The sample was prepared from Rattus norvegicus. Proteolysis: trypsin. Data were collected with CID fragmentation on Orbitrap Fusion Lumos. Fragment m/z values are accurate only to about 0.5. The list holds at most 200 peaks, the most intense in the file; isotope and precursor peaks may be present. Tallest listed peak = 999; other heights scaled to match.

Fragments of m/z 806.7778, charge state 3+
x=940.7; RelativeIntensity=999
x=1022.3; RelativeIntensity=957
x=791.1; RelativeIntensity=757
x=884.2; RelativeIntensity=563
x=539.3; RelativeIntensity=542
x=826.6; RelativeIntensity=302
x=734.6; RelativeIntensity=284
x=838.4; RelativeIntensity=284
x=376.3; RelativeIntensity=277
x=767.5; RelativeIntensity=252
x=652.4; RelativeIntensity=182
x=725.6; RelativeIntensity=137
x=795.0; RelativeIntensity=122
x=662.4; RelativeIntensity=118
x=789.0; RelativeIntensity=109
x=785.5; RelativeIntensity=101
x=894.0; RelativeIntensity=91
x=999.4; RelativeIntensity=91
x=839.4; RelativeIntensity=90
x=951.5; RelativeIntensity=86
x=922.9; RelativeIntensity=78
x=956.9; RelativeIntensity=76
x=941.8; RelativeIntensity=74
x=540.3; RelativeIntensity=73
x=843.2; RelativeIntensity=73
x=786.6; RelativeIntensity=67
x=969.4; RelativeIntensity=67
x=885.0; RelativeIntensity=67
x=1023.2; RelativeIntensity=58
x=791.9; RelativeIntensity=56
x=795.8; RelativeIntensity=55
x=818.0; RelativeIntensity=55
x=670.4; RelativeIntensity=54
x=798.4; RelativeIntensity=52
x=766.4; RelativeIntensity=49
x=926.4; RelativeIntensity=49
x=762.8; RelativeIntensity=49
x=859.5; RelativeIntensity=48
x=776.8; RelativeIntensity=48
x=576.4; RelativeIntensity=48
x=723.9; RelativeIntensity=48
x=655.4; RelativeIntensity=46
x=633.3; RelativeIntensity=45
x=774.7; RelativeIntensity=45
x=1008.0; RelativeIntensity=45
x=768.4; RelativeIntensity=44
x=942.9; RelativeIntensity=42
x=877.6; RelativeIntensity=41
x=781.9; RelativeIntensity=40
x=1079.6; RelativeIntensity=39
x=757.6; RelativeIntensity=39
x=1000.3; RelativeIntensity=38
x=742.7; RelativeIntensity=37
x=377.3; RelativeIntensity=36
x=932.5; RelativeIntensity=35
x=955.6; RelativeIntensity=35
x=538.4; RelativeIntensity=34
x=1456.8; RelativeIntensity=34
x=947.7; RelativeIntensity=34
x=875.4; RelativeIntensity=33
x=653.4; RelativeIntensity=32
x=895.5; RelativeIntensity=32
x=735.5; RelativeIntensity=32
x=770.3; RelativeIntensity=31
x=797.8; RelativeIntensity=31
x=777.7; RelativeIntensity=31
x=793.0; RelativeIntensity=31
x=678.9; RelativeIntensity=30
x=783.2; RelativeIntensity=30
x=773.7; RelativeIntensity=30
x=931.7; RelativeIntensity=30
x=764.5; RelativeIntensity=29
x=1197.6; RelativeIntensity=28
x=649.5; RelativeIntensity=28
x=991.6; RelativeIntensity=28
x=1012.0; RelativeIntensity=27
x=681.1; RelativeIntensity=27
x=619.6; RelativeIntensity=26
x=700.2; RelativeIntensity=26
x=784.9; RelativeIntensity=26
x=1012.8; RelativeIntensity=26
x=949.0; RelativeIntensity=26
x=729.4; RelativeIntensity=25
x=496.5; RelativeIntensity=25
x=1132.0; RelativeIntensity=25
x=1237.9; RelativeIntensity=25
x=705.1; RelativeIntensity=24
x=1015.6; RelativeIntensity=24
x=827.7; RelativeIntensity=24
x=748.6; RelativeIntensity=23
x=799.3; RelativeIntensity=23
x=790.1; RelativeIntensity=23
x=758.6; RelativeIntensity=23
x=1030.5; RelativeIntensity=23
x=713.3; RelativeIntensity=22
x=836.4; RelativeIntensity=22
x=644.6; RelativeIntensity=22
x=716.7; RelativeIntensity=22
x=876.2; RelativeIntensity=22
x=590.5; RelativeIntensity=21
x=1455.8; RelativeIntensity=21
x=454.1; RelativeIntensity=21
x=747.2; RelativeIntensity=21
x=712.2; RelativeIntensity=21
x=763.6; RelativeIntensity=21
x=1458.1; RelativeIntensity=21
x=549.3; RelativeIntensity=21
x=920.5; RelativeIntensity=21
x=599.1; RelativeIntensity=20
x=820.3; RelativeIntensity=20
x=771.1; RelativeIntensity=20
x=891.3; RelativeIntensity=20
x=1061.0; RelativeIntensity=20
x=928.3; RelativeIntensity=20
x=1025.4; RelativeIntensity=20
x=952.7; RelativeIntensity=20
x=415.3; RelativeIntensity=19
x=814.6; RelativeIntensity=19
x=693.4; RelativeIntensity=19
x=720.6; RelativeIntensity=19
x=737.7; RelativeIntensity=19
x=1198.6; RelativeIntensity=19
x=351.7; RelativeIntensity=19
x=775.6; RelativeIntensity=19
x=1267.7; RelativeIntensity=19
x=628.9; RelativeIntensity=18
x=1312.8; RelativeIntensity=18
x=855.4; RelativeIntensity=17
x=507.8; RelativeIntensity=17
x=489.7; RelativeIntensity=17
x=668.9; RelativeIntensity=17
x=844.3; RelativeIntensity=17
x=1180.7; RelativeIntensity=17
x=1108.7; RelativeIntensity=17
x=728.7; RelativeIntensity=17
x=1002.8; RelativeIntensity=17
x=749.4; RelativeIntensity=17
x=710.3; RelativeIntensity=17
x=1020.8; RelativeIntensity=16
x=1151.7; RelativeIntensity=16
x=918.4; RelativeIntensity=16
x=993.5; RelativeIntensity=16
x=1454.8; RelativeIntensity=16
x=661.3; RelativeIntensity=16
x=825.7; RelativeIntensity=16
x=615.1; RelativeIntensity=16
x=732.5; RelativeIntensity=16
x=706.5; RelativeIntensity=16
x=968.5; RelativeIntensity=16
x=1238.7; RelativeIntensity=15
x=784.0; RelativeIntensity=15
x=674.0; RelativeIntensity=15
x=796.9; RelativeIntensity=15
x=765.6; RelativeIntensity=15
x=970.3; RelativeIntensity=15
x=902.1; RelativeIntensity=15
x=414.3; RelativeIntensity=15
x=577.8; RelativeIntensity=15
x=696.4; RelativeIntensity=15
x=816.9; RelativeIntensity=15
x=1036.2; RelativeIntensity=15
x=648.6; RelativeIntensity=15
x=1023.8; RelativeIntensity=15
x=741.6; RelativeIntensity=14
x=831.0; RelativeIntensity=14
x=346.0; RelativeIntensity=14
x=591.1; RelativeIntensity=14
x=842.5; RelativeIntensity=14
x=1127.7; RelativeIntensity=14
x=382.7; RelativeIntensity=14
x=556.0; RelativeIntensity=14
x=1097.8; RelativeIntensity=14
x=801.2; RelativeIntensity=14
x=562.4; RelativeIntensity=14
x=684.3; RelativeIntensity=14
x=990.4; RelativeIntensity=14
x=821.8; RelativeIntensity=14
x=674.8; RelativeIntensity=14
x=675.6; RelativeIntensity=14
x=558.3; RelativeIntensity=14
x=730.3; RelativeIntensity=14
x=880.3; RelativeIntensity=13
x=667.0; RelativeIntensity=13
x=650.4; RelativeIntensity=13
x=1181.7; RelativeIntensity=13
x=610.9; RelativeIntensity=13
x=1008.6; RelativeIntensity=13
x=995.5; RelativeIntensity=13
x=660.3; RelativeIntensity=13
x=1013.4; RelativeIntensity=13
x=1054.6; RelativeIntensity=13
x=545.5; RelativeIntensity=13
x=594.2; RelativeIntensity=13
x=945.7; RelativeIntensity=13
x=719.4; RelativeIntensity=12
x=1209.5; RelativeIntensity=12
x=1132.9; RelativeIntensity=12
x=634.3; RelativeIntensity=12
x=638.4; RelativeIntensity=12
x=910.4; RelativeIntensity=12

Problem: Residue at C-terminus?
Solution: It is lysine (K).

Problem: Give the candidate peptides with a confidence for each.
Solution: (tmt)-IHNVALNC(cam)STQLADLYK(tmt)
Conf.: 99%

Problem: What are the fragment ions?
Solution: 376.3 [y1], 377.3 [y1 M+1], 539.3 [y2], 652.4 [y3], 653.4 [y3 M+1], 725.6 [b11-18^2], 734.6 [b11^2], 764.5 [b5], 765.6 [b5 M+1], 767.5 [y4], 768.4 [y4 M+1], 791.1 [b12^2], 826.6 [b13^2], 838.4 [y5], 839.4 [y5 M+1], 859.5 [b6-18], 877.6 [b6], 884.2 [b14^2], 940.7 [b15^2], 951.5 [y6], 952.7 [y6 M+1], 991.6 [b7], 1022.3 [b16^2], 1079.6 [y7]

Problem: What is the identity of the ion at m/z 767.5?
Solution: The signal at m/z 767.5 corresponds to y4, namely the last 4 residues (DLYK), charge 1+.

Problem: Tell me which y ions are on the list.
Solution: y1, y2, y3, y4, y5, y6 and y7.